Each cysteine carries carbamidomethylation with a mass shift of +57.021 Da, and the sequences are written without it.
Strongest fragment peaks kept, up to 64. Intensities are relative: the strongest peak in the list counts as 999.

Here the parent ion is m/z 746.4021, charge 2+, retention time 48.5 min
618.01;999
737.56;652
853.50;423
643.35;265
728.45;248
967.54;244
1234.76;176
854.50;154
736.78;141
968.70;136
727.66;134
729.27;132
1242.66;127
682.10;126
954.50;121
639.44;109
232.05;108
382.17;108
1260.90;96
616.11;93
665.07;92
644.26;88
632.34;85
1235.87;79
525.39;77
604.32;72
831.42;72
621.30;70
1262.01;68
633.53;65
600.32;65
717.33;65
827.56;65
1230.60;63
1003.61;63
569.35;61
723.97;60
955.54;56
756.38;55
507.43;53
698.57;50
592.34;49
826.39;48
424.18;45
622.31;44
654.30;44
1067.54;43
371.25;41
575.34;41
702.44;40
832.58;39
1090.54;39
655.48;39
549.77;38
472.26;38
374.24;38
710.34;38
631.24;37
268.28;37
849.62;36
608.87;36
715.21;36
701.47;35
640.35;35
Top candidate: EKPGINPLPAGADGR [99%]
Chemical formula: C64H106N20O21
Calculated mass: 1490.7841 Da
Precursor error: +3.7 ppm
Intensity explained: 60%
Cleavages seen: 8 of 14
Source protein: NADH dehydrogenase I, G subunit (MXAN_2728, Q1D8S8)
Protein's organism: Myxococcus xanthus
Observed mass: 1490.790 Da
Order taken from the database: G4-I5, P9-D13, G14-R15
Assigned peaks:
- y2, 232.05
- b5-H2O, 507.43
- b5, 525.39
- y12++, 569.35
- y13++, 618.01
- b6, 639.44
- b6 13C, 640.35
- y7, 643.35
- y7 13C, 644.26
- y14++, 682.10
- parent-H2O++, 737.56
- y8, 756.38
- b8, 849.62
- y9, 853.50
- y9 13C, 854.50
- y10, 967.54
- y10 13C, 968.70
- y13, 1234.76
- y13 13C, 1235.87
- b13-H2O, 1242.66
- b13, 1260.90
- b13 13C, 1262.01

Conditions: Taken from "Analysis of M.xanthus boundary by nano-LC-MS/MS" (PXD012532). Species: Myxococcus xanthus DK 1622. Recorded for this sample: strain: DK1622; material: colony cells from interaction zone; medium: CTT agar (1.5%); pairing: wild type with wild type (non-boundary); genotype: wild type. Cleaved with trypsin. Fragment spectra were generated by CID and measured on LTQ Orbitrap Velos. Low-resolution MS/MS; allow 0.5 m/z on fragment masses.